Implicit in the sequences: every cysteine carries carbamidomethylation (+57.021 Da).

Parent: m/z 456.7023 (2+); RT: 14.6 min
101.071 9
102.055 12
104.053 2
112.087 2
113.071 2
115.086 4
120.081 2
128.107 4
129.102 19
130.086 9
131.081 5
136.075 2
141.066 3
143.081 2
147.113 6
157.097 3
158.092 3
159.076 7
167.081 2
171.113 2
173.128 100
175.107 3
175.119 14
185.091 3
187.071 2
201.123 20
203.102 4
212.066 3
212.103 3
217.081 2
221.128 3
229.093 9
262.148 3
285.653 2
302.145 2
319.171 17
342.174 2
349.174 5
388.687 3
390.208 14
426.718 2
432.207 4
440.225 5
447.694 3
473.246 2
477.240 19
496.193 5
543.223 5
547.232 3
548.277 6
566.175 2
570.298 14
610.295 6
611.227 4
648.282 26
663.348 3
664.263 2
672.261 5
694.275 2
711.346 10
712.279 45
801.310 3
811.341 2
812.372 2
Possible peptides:
1. TVTDM(ox)SDK	0.99
PTMs: oxidation on M5; Mass error: -0.6 ppm; Bond coverage: 5 of 7; Source protein: Uncharacterized protein (MARPO_0112s0050, A0A2R6WC40)
Peak identities: {"y1": 147.11, "y3": 349.17, "y5": 611.23, "y6": 712.28, "y7": 811.34, "b2": 201.12, "y1-H2O": 129.10, "y1-NH3": 130.09, "y4-CH4SO": 432.21, "y5-CH4SO": 547.23, "y6-CH4SO": 648.28, "y6-H2O": 694.28, "a2": 173.13, "precursor-H2O 2+": 447.69, "internal TD": 217.08, "imm. M": 104.05}

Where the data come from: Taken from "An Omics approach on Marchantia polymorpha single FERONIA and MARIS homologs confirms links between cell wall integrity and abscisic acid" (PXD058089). The sample was prepared from Marchantia polymorpha. Sample details: run type: fraction series; material: thallus with rhizoids; pooled conditions: Tak-1, Tak-2, Mpfer-1, Mpmri-1; extract: strong cation exchange fractionation; fraction: SCX fraction 5. The proteins had been digested by trypsin. Fragment spectra were generated by HCD and measured on Q Exactive Plus.